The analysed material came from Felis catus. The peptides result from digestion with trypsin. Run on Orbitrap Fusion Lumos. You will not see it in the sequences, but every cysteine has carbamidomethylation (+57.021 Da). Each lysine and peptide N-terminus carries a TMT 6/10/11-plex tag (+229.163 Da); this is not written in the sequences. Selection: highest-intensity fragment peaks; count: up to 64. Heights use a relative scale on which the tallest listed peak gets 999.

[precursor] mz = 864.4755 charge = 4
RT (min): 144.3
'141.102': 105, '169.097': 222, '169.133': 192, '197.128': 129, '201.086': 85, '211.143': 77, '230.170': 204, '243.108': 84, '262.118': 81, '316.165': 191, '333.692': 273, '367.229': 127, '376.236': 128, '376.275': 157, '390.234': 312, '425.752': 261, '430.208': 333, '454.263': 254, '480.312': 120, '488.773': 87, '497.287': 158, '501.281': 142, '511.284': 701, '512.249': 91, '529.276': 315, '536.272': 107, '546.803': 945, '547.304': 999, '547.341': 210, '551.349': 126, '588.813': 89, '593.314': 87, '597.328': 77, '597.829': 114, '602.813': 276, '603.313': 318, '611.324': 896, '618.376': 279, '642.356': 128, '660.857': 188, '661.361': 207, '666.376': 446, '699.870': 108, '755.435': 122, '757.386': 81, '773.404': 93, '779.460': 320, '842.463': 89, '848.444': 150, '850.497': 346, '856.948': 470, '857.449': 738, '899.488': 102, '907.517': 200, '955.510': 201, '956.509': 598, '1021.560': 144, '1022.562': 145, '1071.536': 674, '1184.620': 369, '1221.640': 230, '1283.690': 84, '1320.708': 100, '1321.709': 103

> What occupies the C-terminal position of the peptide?
K (lysine).

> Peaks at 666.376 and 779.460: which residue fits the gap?
The match is leucine or isoleucine (L/I): gap 113.084, residue mass 113.084.

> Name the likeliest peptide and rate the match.
HIADLAGNAEVILPVPAFNVIN[+0.9840]GGSHAGNK (high)

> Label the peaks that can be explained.
547.304 b_9²⁺+i
546.803 b_9²⁺
611.324 b_10²⁺
857.449 y_15²⁺+i
511.284 b_8²⁺
1071.536 y_9
956.509 y_8
856.948 y_15²⁺
666.376 b_4
1184.620 y_10
850.497 b_6
430.208 int PAFN
779.460 b_5
603.313 b_10-NH3²⁺+i
529.276 int PAFNV
390.234 b_5²⁺
618.376 y_4
602.813 b_10-NH3²⁺
333.692 b_4²⁺
425.752 b_6²⁺
454.263 b_7²⁺
1221.640 b_10
169.097 int PA
547.341 y_3
661.361 b_11²⁺+i
230.170 tag ion
907.517 b_7
169.133 int PV-CO
316.165 int PAF
660.857 b_11²⁺
376.275 y_1
1022.562 b_8+i
1021.560 b_8
197.128 int PV
642.356 int PAFNVI
367.229 b_1
551.349 b_3
755.435 y_5
480.312 b_2
536.272 y_9²⁺
141.102 int PA-CO
1321.709 b_11+i
899.488 y_7
1320.708 b_11
842.463 y_6
201.086 int AE
1283.690 y_11
243.108 int AGN
262.118 int FN
211.143 int LP

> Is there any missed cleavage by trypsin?
Missed cleavages: none.

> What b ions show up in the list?
b1, b2, b3, b4, b5, b6, b7, b8, b9, b10 and b11.